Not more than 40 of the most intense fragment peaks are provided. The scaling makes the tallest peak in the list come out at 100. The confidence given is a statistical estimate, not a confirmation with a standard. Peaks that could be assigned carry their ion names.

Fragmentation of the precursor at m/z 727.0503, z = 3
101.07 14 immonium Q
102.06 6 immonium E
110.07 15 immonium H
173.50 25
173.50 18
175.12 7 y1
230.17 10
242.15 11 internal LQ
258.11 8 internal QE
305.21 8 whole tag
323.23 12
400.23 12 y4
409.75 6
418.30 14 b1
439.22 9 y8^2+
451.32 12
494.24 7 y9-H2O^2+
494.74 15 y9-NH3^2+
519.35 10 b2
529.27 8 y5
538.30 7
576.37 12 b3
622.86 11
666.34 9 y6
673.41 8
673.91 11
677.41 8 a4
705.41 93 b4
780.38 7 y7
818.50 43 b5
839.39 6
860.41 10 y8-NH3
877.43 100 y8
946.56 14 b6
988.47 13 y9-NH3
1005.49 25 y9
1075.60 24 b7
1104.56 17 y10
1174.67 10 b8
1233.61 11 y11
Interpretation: (tmtpro)-LTGELQEVQPNHEAGPR
Reliability: 99%
Modified residues: a TMTpro tag on the N-terminus
Intensity explained: 81%
Cleavages seen: 14 of 16
Source protein: Golgi integral membrane protein 4 (Golim4, Q8BXA1)
Protein's organism: Mus musculus
Neutral mass: 2178.129 Da
Order not fixed by the main ion series: A14-P16

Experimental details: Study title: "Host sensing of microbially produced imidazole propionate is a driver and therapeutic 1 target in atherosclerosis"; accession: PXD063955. The sample derives from Mus musculus. Protein cleavage by trypsin. Instrument used: Orbitrap Fusion. Fragmentation used: HCD.